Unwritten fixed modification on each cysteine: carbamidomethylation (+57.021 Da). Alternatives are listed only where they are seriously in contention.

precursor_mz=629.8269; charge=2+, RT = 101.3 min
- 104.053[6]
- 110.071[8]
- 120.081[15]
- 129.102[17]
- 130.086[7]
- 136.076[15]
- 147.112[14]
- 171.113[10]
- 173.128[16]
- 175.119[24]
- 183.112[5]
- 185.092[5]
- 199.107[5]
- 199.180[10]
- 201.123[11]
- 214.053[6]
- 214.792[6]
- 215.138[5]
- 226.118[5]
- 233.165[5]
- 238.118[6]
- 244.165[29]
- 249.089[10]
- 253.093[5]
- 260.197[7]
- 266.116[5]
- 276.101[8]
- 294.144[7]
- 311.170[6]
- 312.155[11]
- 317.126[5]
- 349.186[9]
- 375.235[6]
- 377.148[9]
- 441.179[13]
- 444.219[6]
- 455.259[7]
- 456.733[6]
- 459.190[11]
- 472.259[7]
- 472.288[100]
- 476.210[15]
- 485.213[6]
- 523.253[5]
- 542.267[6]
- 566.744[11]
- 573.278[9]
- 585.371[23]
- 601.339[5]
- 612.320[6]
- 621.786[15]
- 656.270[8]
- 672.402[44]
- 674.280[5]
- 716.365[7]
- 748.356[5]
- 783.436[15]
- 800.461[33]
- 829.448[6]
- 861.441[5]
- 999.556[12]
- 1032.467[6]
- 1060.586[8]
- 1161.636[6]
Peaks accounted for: 104.053 is Imm-M, 173.128 is int. VT-28, 175.119 is y1, 183.112 is a2, 185.092 is int. PS, 201.123 is int. VT, 249.089 is int. TM[Oxidation], 276.101 is int. M[Oxidation]Q, 294.144 is b3-18, 312.155 is b3, 375.235 is y3, 377.148 is int. TM[Oxidation]Q, 441.179 is b4-18, 455.259 is y4-17, 459.190 is b4, 472.288 is y4, 523.253 is b5-64, 585.371 is y5, 656.270 is b6-18, 672.402 is y6, 674.280 is b6, 783.436 is y7-17, 800.461 is y7
Call: [Gln->pyro-Glu]-QVTM[Oxidation]QSLPSIR
Conf.: firm, 99%
Modified residues: cyclisation to pyroglutamate on the N-terminus and oxidation on M4; Chemical formula: C53H91N15O18S; Calculated monoisotopic mass: 1257.6387 Da; Mass error: +0.4 ppm; Cleavages seen: 7 of 10; Precursor neutral mass: 1257.639 Da

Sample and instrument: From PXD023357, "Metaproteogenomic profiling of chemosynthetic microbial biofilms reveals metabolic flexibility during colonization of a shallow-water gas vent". Conditions of this sample: organism: microbial mat metagenome (Epsilon- and Gammaproteobacteria); material: filamentous microbial biofilm; setting: shallow-water marine gas vent, about 3 m depth; extract: total protein, Laemmli buffer and urea, in-gel trypsin digest; method: label-free nanoLC-MS/MS, C18, Q Exactive HF, data-dependent acquisition. Peptides were produced with trypsin as the protease.